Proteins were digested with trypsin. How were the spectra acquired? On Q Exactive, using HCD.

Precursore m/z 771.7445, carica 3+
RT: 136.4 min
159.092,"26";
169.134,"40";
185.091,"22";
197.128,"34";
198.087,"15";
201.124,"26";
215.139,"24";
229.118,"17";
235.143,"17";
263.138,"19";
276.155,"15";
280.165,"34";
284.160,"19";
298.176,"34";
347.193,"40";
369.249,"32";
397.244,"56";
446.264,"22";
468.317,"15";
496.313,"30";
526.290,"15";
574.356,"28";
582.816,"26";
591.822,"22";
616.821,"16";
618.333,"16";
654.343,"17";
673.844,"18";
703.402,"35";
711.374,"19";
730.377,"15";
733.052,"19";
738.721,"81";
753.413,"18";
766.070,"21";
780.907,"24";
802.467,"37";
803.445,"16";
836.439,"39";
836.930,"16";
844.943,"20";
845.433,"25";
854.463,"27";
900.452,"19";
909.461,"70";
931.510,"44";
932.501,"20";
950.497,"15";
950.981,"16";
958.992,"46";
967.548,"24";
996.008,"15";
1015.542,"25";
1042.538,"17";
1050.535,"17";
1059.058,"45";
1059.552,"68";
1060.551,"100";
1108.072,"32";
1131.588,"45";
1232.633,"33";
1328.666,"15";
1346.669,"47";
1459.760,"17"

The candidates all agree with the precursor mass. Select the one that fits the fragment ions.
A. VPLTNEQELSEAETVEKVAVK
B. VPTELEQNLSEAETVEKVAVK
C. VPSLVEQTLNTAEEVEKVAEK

C

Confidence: 98%
Peaks accounted for:
* 1060.551 = y9
* 738.721 = y20 3+
* 909.461 = y16 2+
* 1059.552 = y19 2+ 13C
* 397.244 = b4
* 1346.669 = y12
* 958.992 = y17 2+
* 1131.588 = y10
* 1059.058 = y19 2+
* 931.510 = y8
* 347.193 = y3
* 169.134 = a2
* 802.467 = y7
* 703.402 = y6
* 298.176 = int(PSL)
* 197.128 = b2
* 280.165 = int(PSL-H2O)
* 1232.633 = y11
* 369.249 = a4
* 496.313 = b5
* 574.356 = y5
* 854.463 = b8
* 201.124 = int(SL)
* 1015.542 = y18 2+
* 780.907 = y14 2+
* 215.139 = int(TL)
* 967.548 = b9
* 185.091 = int(PS)
* 446.264 = y4
* 766.070 = parent-NH3 3+
* 844.943 = y15 2+
* 284.160 = b3
* 900.452 = y16-H2O 2+
* 753.413 = b7
* 673.844 = y12 2+
* 229.118 = int(VE)
* 1050.535 = y19-NH3 2+
* 1459.760 = y13
* 654.343 = int(PSLVEQ)
* 1042.538 = y9-H2O
* 616.821 = y11 2+
* 730.377 = y13 2+
* 468.317 = a5
* 526.290 = int(PSLVE)
* 276.155 = y2
* 1328.666 = y12-H2O